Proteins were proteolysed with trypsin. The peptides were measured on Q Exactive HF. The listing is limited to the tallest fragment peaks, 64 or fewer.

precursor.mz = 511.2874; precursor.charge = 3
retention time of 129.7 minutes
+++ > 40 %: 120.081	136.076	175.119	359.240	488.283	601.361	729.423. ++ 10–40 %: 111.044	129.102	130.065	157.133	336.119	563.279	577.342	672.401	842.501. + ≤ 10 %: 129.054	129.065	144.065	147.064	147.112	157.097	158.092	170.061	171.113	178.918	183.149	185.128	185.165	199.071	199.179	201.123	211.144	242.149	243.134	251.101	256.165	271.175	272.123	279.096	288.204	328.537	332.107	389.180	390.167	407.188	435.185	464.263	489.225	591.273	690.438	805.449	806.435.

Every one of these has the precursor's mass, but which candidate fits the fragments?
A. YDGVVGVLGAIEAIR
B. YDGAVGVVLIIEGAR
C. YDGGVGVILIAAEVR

Candidate A, YDGVVGVLGAIEAIR. Matched b and y ion counts: 12 for A, 3 for B and 3 for C.

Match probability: 99%
Ion assignments:
m/z 129.065: GA internal
m/z 129.102: GV-CO internal
m/z 136.076: immonium Y
m/z 157.097: GV internal
m/z 157.133: AI-CO internal
m/z 158.092: y1-NH3
m/z 171.113: LG internal
m/z 175.119: y1
m/z 185.128: AI internal
m/z 242.149: LGA internal
m/z 243.134: IE internal
m/z 251.101: a2
m/z 256.165: GVV internal
m/z 271.175: y2-NH3
m/z 272.123: DGV internal
m/z 279.096: b2
m/z 288.204: y2
m/z 336.119: b3
m/z 359.240: y3
m/z 407.188: a4
m/z 435.185: b4
m/z 488.283: y4
m/z 563.279: a6
m/z 591.273: b6
m/z 601.361: y5
m/z 672.401: y6
m/z 729.423: y7
m/z 842.501: y8